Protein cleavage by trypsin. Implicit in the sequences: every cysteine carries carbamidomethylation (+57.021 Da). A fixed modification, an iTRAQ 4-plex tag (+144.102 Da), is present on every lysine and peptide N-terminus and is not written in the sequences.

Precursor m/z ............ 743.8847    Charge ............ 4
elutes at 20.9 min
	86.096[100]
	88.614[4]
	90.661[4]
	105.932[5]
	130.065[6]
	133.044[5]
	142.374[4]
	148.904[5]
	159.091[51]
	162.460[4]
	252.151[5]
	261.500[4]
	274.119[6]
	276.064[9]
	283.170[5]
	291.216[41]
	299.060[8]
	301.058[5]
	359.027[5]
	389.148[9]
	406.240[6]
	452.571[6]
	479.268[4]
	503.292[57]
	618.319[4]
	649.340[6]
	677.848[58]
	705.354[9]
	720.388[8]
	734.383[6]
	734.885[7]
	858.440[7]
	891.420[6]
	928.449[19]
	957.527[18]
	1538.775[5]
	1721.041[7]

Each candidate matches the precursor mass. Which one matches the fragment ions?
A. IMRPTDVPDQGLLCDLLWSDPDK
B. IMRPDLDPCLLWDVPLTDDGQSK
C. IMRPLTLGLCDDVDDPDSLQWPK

IMRPTDVPDQGLLCDLLWSDPDK, choice A. Counting the matched b and y ions gives 13 for A, 2 for B and 1 for C.

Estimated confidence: 99%
Fragment annotation:
  86.096 imm L/I
  677.848 b11++
  503.292 y3+
  159.091 imm W
  291.216 y1+
  928.449 b15++
  957.527 b7+
  276.064 int(CD)
  705.354 y5+
  389.148 int(LCD)
  734.885 b12++ isotope
  406.240 y2+
  891.420 y6+
  734.383 b12++
  649.340 b10++
  274.119 int(LC)
  133.044 imm C(cam)
  252.151 y3++
  479.268 b7++
  618.319 y4+